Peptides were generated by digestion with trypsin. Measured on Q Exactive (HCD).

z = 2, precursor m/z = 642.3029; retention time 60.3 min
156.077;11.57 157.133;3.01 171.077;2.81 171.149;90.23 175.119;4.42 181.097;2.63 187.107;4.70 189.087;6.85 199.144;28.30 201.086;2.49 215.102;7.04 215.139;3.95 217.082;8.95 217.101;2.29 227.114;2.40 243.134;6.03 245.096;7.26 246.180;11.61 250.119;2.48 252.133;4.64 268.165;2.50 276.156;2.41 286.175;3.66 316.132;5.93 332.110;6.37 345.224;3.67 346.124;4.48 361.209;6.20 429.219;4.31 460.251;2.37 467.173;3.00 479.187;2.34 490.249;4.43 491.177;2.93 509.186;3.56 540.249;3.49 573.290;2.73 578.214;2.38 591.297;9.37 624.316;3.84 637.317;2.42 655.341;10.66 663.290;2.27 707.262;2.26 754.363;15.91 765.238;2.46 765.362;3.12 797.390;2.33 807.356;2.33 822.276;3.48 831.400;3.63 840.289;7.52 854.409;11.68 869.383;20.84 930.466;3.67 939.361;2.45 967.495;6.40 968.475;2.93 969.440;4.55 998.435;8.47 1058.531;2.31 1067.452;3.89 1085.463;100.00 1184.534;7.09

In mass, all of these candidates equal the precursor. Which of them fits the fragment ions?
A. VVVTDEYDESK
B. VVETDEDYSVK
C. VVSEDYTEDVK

C = VVSEDYTEDVK. The matched b and y ions number 3 for A, 4 for B and 11 for C.

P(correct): 0.99
Explained peaks: 246.180: y2+; 361.209: y3+; 490.249: y4+; 591.297: y5+; 754.363: y6+; 869.383: y7+; 998.435: y8+; 1085.463: y9+; 1184.534: y10+; 199.144: b2+; 286.175: b3+; 573.290: y5-H2O+; 1067.452: y9-H2O+; 268.165: b3-H2O+; 171.149: a2+; 187.107: internal VS; 189.087: internal SE-CO; 215.102: internal DV; 217.082: internal SE; 332.110: internal SED; 346.124: internal TED; 509.186: internal EDYT